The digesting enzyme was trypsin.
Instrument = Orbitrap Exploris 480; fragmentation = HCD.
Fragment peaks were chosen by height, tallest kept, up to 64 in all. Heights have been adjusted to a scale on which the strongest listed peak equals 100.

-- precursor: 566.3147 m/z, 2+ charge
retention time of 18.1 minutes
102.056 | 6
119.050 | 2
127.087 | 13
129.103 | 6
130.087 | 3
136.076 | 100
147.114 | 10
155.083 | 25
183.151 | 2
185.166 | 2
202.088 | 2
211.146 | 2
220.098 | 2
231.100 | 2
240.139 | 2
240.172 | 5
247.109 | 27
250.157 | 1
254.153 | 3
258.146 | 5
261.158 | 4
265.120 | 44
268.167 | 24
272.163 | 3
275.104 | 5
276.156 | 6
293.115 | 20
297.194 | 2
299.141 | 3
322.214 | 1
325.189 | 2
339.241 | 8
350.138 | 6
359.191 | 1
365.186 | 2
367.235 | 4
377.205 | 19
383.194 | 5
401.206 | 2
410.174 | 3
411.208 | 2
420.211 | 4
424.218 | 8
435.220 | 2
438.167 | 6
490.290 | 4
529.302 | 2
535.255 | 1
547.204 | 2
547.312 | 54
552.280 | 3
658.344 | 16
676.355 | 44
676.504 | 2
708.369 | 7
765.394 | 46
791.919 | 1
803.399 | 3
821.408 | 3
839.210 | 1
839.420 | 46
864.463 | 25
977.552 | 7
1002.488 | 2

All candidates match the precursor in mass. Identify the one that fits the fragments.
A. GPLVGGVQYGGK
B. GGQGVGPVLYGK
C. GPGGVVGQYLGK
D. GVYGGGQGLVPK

Result: A, GPLVGGVQYGGK. b and y ions with a match: 11 for A, 1 for B, 3 for C and 1 for D.

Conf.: 99%
Fragment annotation:
a2: 127.087
y1-H2O: 129.103
y1-NH3: 130.087
imm(Y): 136.076
y1: 147.114
b2: 155.083
internal PL-CO: 183.151
internal PL: 211.146
a3: 240.172
b3-H2O: 250.157
y3: 261.158
b3: 268.167
a4: 339.241
b4: 367.235
y4: 424.218
y5-NH3: 535.255
y5: 552.280
y7: 708.369
y8: 765.394
y9: 864.463
y10: 977.552
Further peaks fit a co-eluting peptide: EYYEGLTEK (2+), giving y2 276.156, b2 293.115, y3 377.205, y4 490.290, y5 547.312, y6 676.355, y7 839.420, y8 1002.488